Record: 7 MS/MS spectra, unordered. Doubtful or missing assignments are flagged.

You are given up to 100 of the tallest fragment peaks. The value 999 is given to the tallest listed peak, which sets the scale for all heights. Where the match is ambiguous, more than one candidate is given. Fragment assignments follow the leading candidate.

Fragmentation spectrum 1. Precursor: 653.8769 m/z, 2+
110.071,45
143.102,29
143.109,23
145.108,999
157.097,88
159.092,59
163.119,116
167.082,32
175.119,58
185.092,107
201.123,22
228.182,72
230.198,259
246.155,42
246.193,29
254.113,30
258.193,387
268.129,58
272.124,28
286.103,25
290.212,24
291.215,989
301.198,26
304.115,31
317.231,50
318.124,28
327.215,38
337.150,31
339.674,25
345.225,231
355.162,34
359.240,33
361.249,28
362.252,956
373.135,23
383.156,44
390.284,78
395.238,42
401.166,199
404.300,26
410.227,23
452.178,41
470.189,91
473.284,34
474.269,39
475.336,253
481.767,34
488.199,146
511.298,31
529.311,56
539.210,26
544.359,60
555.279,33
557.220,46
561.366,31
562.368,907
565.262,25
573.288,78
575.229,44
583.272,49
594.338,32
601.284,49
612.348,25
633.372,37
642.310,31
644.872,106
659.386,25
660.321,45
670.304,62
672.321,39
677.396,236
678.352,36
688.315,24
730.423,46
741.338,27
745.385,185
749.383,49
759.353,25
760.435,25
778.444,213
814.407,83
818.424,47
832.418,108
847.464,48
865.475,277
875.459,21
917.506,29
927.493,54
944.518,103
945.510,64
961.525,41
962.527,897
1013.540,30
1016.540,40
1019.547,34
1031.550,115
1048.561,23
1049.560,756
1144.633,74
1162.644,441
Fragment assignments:
m/z 291.22: y1
m/z 362.25: y2
m/z 475.34: y3
m/z 562.37: y4
m/z 677.40: y5
m/z 778.44: y6
m/z 865.48: y7
m/z 962.53: y8
m/z 481.77: y8²⁺
m/z 1049.56: y9
m/z 258.19: b1
m/z 345.23: b2
m/z 529.31: b4
m/z 745.39: b6
m/z 832.42: b7
m/z 945.51: b8
m/z 1016.54: b9
m/z 544.36: y4-H2O
m/z 659.39: y5-H2O
m/z 760.44: y6-H2O
m/z 847.46: y7-H2O
m/z 944.52: y8-H2O
m/z 1031.55: y9-H2O
m/z 327.22: b2-H2O
m/z 511.30: b4-H2O
m/z 612.35: b5-H2O
m/z 814.41: b7-H2O
m/z 927.49: b8-H2O
m/z 230.20: a1
m/z 317.23: a2
m/z 917.51: a8
m/z 644.87: parent-H2O²⁺
m/z 157.10: SP-CO internal
m/z 167.08: SP-H2O internal
m/z 185.09: SP internal
m/z 201.12: SL internal
m/z 254.11: SPS-H2O internal
m/z 272.12: SPS internal
m/z 286.10: STD-H2O internal
m/z 304.12: STD internal
m/z 401.17: PSTD internal
m/z 488.20: PSTDS internal
m/z 601.28: PSTDSL internal
m/z 145.11: whole tag
Peptide call: (itraq4)-ISPSTDSLAK(itraq4)
Probability: 99%
Mods: an iTRAQ 4-plex tag on the N-terminus and an iTRAQ 4-plex tag on K10 | Mass error: +0.7 ppm | Neutral mass: 1305.739 Da | Order taken from the database: none

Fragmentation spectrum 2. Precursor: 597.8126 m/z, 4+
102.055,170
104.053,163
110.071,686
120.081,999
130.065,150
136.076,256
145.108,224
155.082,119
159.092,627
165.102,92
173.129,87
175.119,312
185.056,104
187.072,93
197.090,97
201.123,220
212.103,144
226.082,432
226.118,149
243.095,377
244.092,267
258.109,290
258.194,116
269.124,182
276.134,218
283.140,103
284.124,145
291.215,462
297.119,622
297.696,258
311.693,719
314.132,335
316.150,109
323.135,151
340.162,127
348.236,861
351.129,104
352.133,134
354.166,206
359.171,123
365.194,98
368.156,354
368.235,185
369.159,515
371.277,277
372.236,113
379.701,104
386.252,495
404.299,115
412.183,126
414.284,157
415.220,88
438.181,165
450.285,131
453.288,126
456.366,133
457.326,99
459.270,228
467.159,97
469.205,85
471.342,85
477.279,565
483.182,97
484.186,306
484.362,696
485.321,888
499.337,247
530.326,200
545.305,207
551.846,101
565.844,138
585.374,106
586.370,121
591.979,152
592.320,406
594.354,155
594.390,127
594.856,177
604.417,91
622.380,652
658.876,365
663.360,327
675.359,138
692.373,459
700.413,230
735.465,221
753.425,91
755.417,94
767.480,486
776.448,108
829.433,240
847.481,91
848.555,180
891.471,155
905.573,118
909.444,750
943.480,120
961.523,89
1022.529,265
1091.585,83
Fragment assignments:
m/z 291.22: y1
m/z 348.24: y2
m/z 477.28: y3
m/z 663.36: y4
m/z 776.45: y5
m/z 891.47: y6
m/z 1091.59: y8
m/z 365.19: b2
m/z 592.32: b4
m/z 909.44: b7
m/z 1022.53: b8
m/z 459.27: y3-H2O
m/z 675.36: b5-H2O
m/z 450.29: a3
m/z 316.15: TVD internal
m/z 102.06: immonium E
m/z 120.08: immonium F
m/z 136.08: immonium Y
m/z 159.09: immonium W
m/z 145.11: whole tag
Peptide call: (itraq4)-YGINTTDIFQTVDLWEGK(itraq4)
Probability: 99%
Mods: an iTRAQ 4-plex tag on the N-terminus and an iTRAQ 4-plex tag on K18 | Mass error: -1.7 ppm | Protein match: Transgelin-2 (Tagln2, Q9WVA4) | Position in protein: 103-120 | Neutral mass: 2387.221 Da | Order taken from the database: Y1-G2, I3-N4, T5-D7, F9-Q10, T11-V12

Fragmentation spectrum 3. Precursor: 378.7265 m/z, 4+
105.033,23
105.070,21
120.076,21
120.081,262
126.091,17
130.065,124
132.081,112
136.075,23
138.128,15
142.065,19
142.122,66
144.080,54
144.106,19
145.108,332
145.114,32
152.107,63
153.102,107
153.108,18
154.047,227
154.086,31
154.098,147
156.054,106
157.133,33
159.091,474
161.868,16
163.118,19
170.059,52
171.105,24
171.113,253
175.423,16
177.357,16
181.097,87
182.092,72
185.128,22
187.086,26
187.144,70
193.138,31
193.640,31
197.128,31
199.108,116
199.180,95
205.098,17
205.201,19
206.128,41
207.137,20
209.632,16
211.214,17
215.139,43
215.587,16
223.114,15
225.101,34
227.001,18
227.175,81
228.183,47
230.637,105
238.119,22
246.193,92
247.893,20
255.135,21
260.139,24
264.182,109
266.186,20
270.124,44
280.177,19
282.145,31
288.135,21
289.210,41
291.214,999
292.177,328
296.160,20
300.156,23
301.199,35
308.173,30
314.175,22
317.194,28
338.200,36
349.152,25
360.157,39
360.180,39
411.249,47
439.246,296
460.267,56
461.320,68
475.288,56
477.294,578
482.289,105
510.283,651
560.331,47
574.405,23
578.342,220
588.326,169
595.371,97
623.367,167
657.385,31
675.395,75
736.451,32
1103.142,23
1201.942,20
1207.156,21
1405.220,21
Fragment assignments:
m/z 291.21: y1
m/z 477.29: y2
m/z 578.34: y3
m/z 675.40: y4
m/z 338.20: y4²⁺
m/z 292.18: b1
m/z 439.25: b2
m/z 510.28: b3
m/z 623.37: b4
m/z 736.45: b5
m/z 460.27: y2-NH3
m/z 230.64: y2-NH3²⁺
m/z 560.33: y3-H2O
m/z 657.39: y4-H2O
m/z 264.18: a1
m/z 411.25: a2
m/z 482.29: a3
m/z 595.37: a4
m/z 157.13: AL-CO internal
m/z 171.11: TP-CO internal
m/z 181.10: TP-H2O internal
m/z 185.13: AL internal
m/z 187.14: LT-CO internal
m/z 197.13: LT-H2O internal
m/z 199.11: TP internal
m/z 199.18: LL-CO internal
m/z 215.14: LT internal
m/z 227.18: LL internal
m/z 260.14: TW-CO internal
m/z 270.12: TW-H2O internal
m/z 282.15: TPT-H2O internal
m/z 288.14: TW internal
m/z 300.16: TPT internal
m/z 120.08: immonium F
m/z 159.09: immonium W
m/z 145.11: whole tag
Peptide call: (itraq4)-FFALLTPTWK(itraq4)
Probability: 99%
Mods: an iTRAQ 4-plex tag on the N-terminus and an iTRAQ 4-plex tag on K10 | Mass error: -1.5 ppm | Protein match: Acrosin-binding protein (Acrbp, Q3V140) | Position in protein: 45-54 | Neutral mass: 1510.877 Da | Order taken from the database: none

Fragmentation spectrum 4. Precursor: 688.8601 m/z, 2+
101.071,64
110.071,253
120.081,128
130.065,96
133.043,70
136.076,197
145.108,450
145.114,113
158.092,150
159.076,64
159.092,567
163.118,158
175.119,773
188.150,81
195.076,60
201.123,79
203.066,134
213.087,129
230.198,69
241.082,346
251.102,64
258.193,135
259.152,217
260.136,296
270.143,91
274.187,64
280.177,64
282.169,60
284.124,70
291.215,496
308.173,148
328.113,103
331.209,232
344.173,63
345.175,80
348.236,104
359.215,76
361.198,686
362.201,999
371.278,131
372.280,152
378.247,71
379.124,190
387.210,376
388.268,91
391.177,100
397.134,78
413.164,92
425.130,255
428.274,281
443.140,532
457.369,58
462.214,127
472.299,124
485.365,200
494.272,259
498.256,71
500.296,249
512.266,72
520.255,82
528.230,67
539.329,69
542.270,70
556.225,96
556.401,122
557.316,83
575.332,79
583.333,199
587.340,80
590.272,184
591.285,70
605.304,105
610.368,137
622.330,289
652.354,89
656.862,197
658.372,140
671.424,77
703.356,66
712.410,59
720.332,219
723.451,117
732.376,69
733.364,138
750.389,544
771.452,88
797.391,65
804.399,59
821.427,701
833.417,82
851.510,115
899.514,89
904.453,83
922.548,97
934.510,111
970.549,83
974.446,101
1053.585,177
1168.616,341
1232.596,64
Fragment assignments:
m/z 175.12: y1
m/z 260.14: b1
m/z 391.18: b2
m/z 462.21: b3
m/z 590.27: b4
m/z 703.36: b5
m/z 158.09: y1-NH3
m/z 539.33: y5-CH4SO
m/z 610.37: y6-CH4SO
m/z 723.45: y7-CH4SO
m/z 851.51: y8-CH4SO
m/z 922.55: y9-CH4SO
m/z 1053.59: y10-CH4SO
m/z 656.86: parent-CH4SO²⁺
m/z 101.07: immonium Q
m/z 145.11: whole tag
Peptide call: (itraq4)-DMAQIAPM(ox)LAR
Probability: 75%
Close rivals: (itraq4)-DM(ox)AQIAPMLAR (prob. 15%)
Protein match: Protein-tyrosine sulfotransferase 2 (Tpst2, O88856) | Position in protein: 311-321 | Neutral mass: 1375.706 Da

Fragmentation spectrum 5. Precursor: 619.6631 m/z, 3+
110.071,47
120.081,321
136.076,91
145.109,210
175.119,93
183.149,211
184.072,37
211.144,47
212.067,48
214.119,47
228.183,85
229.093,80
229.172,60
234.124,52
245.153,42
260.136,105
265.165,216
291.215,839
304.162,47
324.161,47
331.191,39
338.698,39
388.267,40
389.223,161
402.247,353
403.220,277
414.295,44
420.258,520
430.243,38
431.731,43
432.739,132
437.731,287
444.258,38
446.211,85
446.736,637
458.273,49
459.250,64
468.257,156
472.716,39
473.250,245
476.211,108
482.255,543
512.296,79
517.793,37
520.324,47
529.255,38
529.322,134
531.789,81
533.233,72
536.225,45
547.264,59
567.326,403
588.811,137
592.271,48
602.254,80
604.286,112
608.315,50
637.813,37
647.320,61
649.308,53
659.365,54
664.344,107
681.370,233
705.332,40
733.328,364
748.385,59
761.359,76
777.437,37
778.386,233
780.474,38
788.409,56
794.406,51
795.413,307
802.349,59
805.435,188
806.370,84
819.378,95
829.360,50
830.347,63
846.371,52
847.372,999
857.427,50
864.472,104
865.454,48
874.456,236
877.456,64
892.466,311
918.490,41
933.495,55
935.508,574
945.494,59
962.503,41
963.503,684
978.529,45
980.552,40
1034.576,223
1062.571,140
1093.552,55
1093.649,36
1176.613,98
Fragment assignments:
m/z 291.22: y1
m/z 420.26: y2
m/z 567.33: y3
m/z 681.37: y4
m/z 795.41: y5
m/z 414.30: b2
m/z 529.32: b3
m/z 265.17: b3²⁺
m/z 338.70: b4²⁺
m/z 805.44: b5
m/z 403.22: b5²⁺
m/z 892.47: b6
m/z 446.74: b6²⁺
m/z 963.50: b7
m/z 482.26: b7²⁺
m/z 1062.57: b8
m/z 531.79: b8²⁺
m/z 1176.61: b9
m/z 588.81: b9²⁺
m/z 402.25: y2-H2O
m/z 664.34: y4-NH3
m/z 778.39: y5-NH3
m/z 877.46: y6-NH3
m/z 512.30: b3-NH3
m/z 659.37: b4-NH3
m/z 788.41: b5-NH3
m/z 874.46: b6-H2O
m/z 437.73: b6-H2O²⁺
m/z 945.49: b7-H2O
m/z 473.25: b7-H2O²⁺
m/z 777.44: a5
m/z 864.47: a6
m/z 935.51: a7
m/z 1034.58: a8
m/z 214.12: VN internal
m/z 229.09: NN internal
m/z 120.08: immonium F
m/z 145.11: whole tag
Peptide call: (itraq4)-LRDFESAVNNFEK(itraq4)
Probability: 99%
Mods: an iTRAQ 4-plex tag on the N-terminus and an iTRAQ 4-plex tag on K13 | Mass error: +0.1 ppm | Protein match: Outer dynein arm-docking complex subunit 4 (Odad4, Q9D4B2) | Position in protein: 448-460 | Neutral mass: 1855.967 Da | Order taken from the database: L1-R2

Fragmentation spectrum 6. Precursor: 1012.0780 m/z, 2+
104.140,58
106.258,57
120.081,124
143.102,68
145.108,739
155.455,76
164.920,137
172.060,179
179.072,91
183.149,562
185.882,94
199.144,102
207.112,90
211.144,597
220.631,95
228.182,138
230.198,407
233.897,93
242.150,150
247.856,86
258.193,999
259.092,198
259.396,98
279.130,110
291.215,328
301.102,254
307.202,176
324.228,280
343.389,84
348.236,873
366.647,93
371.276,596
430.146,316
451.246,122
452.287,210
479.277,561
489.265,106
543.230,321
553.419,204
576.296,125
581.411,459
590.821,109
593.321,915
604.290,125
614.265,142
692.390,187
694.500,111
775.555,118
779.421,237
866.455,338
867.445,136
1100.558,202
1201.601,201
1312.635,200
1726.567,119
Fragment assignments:
m/z 291.22: y1
m/z 348.24: y2
m/z 479.28: y3
m/z 593.32: y4
m/z 692.39: y5
m/z 779.42: y6
m/z 866.46: y7
m/z 1100.56: y9
m/z 1201.60: y10
m/z 258.19: b1
m/z 371.28: b2
m/z 581.41: b4
m/z 694.50: b5
m/z 576.30: y4-NH3
m/z 1312.64: y11-NH3
m/z 230.20: a1
m/z 553.42: a4
m/z 183.15: LP-CO internal
m/z 211.14: LP internal
m/z 242.15: LQ internal
m/z 324.23: LPL internal
m/z 452.29: PLLQ internal
m/z 120.08: immonium F
m/z 145.11: whole tag
Peptide call: (itraq4)-LLPLLQTSFSSVNMGK(itraq4)
Probability: 99%
Mods: an iTRAQ 4-plex tag on the N-terminus and an iTRAQ 4-plex tag on K16 | Mass error: -0.6 ppm | Protein match: Mitochondria-eating protein (Spata18, Q0P557) | Position in protein: 78-93 | Neutral mass: 2022.141 Da | Order taken from the database: P3-L4, S8-F9

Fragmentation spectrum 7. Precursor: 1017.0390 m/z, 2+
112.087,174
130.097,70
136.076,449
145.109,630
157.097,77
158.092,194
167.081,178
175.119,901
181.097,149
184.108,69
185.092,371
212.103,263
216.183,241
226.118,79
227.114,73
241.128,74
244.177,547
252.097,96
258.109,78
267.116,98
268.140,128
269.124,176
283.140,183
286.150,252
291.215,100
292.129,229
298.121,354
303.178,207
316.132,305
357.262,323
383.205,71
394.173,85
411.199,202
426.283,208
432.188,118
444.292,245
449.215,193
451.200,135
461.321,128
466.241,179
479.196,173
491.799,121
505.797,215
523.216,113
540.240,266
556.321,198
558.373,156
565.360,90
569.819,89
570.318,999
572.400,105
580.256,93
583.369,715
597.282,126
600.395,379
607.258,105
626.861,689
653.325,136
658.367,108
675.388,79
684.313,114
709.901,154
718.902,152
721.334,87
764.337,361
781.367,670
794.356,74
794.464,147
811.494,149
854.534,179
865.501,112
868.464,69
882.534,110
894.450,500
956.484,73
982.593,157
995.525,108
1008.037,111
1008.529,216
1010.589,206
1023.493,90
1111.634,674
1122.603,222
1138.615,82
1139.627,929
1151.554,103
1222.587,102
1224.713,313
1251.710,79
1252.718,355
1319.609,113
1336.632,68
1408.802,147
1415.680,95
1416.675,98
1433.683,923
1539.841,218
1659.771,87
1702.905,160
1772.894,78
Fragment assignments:
m/z 175.12: y1
m/z 303.18: y2
m/z 466.24: y3
m/z 597.28: y4
m/z 684.31: y5
m/z 781.37: y6
m/z 894.45: y7
m/z 1023.49: y8
m/z 1151.55: y9
m/z 1222.59: y10
m/z 1336.63: y11
m/z 1433.68: y12
m/z 244.18: b1
m/z 357.26: b2
m/z 444.29: b3
m/z 600.40: b4
m/z 811.49: b6
m/z 882.53: b7
m/z 1010.59: b8
m/z 505.80: b8²⁺
m/z 1139.63: b9
m/z 570.32: b9²⁺
m/z 1252.72: b10
m/z 626.86: b10²⁺
m/z 675.39: b11²⁺
m/z 718.90: b12²⁺
m/z 158.09: y1-NH3
m/z 286.15: y2-NH3
m/z 449.22: y3-NH3
m/z 580.26: y4-NH3
m/z 764.34: y6-NH3
m/z 1319.61: y11-NH3
m/z 1415.68: y12-H2O
m/z 426.28: b3-H2O
m/z 583.37: b4-NH3
m/z 794.46: b6-NH3
m/z 865.50: b7-NH3
m/z 1122.60: b9-NH3
m/z 709.90: b12-H2O²⁺
m/z 216.18: a1
m/z 572.40: a4
m/z 854.53: a7
m/z 982.59: a8
m/z 1111.63: a9
m/z 1224.71: a10
m/z 1008.04: parent-H2O²⁺
m/z 1008.53: parent-NH3²⁺
m/z 157.10: PS-CO internal
m/z 167.08: PS-H2O internal
m/z 184.11: PN-CO internal
m/z 185.09: PS internal
m/z 212.10: PN internal
m/z 258.11: QE internal
m/z 283.14: PNA internal
m/z 292.13: YQ internal
m/z 298.12: PSM-H2O internal
m/z 316.13: PSM internal
m/z 411.20: PNAQ internal
m/z 479.20: PSMY internal
m/z 540.24: PNAQE internal
m/z 607.26: PSMYQ internal
m/z 653.33: PNAQEL internal
m/z 112.09: immonium R-NH3
m/z 136.08: immonium Y
m/z 145.11: whole tag
m/z 1416.68: y12-H2O iso1
Peptide call: (itraq4)-VLSRPNAQELPSMYQR
Probability: 99%
Mods: an iTRAQ 4-plex tag on the N-terminus | Mass error: -0.6 ppm | Protein match: Prohibitin-2 (Phb2, O35129) | Position in protein: 108-123 | Neutral mass: 2032.063 Da | Order taken from the database: none

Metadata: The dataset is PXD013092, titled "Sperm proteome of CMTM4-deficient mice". Source organism: Mus musculus. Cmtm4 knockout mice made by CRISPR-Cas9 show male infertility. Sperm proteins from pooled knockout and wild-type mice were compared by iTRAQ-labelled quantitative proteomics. Conditions of this sample: material: sperm; itraq mix: Cmtm4 knockout and wild type. Proteolytic enzyme: trypsin. Measured on Q Exactive.